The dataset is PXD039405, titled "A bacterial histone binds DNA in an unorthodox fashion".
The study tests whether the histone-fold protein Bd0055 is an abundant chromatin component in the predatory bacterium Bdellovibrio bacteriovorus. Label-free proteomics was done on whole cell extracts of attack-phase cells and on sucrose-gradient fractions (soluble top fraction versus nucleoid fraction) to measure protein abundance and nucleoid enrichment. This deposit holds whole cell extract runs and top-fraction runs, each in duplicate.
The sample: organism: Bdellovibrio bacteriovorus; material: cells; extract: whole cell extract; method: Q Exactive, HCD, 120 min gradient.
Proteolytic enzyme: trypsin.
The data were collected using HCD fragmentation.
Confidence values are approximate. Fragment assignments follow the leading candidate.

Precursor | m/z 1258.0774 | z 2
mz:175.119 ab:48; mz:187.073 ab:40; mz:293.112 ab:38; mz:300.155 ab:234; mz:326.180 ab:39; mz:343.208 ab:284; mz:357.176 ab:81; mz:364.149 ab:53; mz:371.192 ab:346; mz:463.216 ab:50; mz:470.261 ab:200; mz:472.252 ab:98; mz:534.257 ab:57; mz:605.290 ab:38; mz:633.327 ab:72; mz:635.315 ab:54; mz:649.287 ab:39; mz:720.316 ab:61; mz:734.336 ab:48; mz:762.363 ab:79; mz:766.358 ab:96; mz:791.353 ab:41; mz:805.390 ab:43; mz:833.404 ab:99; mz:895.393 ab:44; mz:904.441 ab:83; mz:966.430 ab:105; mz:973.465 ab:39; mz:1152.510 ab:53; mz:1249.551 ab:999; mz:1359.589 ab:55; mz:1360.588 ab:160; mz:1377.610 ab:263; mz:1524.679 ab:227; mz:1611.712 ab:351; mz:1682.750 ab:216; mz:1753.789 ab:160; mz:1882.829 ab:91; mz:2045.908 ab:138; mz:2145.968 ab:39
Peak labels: y1 175.119, b2 187.073, int. YE 293.112, b3 300.155, y3-NH3 326.180, y3 343.208, int. YEA 364.149, b4 371.192, int. AVYE 463.216, b5 470.261, y4 472.252, b6 633.327, y5 635.315, b7 762.363, y6 766.358, b8 833.404, y7 895.393, b9 904.441, y8 966.430, b10-H2O 973.465, y10 1152.510, y11 1249.551, y12-H2O 1359.589, y12-NH3 1360.588, y12 1377.610, y13 1524.679, y14 1611.712, y15 1682.750, y16 1753.789, y17 1882.829, y18 2045.908
Proposed sequence: DAIAVYEAASFQPGEAEMYEPAR
Chance of being right: 99%
Alternative assignments: none
Calculated monoisotopic mass: 2514.1373 Da
Mass error: +1.2 ppm
Intensity explained: 92%
Bond coverage: 19 of 22
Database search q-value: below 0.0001
Precursor neutral mass: 2514.140 Da